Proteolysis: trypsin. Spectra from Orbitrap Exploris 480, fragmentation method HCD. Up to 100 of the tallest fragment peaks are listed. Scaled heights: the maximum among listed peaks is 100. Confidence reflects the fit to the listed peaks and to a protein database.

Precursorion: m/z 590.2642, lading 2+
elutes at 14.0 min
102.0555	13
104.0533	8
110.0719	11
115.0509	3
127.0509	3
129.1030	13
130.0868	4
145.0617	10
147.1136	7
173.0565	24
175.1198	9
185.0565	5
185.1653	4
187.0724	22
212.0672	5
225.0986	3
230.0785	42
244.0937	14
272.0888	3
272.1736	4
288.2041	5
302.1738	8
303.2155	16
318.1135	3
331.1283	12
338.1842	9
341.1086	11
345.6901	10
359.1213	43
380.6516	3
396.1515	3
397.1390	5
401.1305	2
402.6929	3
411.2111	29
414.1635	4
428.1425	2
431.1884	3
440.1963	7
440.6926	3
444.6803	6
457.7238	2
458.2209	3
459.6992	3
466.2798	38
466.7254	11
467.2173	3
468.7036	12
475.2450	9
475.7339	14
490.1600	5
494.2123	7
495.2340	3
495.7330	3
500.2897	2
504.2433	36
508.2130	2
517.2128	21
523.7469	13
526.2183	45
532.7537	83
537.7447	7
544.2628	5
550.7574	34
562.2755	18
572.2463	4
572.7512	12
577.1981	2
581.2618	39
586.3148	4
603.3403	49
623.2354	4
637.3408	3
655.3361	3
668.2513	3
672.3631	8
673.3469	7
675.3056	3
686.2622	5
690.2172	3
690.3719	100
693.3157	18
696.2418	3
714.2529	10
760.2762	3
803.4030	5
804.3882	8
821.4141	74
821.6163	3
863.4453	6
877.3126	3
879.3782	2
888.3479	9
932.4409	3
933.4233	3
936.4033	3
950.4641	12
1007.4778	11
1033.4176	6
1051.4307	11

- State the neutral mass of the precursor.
  The calculation (m/z − 1.00728) × 2 returns 1178.514 Da.

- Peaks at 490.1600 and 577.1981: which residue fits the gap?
  They sit 87.0381 apart, and that matches serine (S) (residue mass 87.0320).

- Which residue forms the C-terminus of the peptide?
  K (lysine).

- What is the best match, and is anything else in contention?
  DGGEMSHYRK (0.99)

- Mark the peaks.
  147.1136 (y(1)), 303.2155 (y(2)), 466.2798 (y(3)), 603.3403 (y(4)), 690.3719 (y(5)), 345.6901 (y(5)^2), 821.4141 (y(6)), 411.2111 (y(6)^2), 950.4641 (y(7)), 475.7339 (y(7)^2), 1007.4778 (y(8)), 504.2433 (y(8)^2), 532.7537 (y(9)^2), 173.0565 (b(2)), 230.0785 (b(3)), 359.1213 (b(4)), 490.1600 (b(5)), 577.1981 (b(6)), 714.2529 (b(7)), 877.3126 (b(8)), 1033.4176 (b(9)), 517.2128 (b(9)^2), 129.1030 (y(1)-H2O), 130.0868 (y(1)-NH3), 586.3148 (y(4)-NH3), 672.3631 (y(5)-H2O), 673.3469 (y(5)-NH3), 803.4030 (y(6)-H2O), 804.3882 (y(6)-NH3), 402.6929 (y(6)-NH3^2), 932.4409 (y(7)-H2O), 933.4233 (y(7)-NH3), 466.7254 (y(7)-H2O^2), 467.2173 (y(7)-NH3^2), 495.2340 (y(8)-H2O^2), 495.7330 (y(8)-NH3^2), 523.7469 (y(9)-H2O^2), 212.0672 (b(3)-H2O), 341.1086 (b(4)-H2O), 696.2418 (b(7)-H2O), 508.2130 (b(9)-H2O^2), 145.0617 (a(2)), 331.1283 (a(4)), 686.2622 (a(7)), 581.2618 (parent-H2O^2), 115.0509 (GG internal), 187.0724 (GE internal), 225.0986 (SH internal), 244.0937 (GGE internal), 318.1135 (GEM internal), 544.2628 (SHYR internal), 102.0555 (imm E), 104.0533 (imm M), 110.0719 (imm H)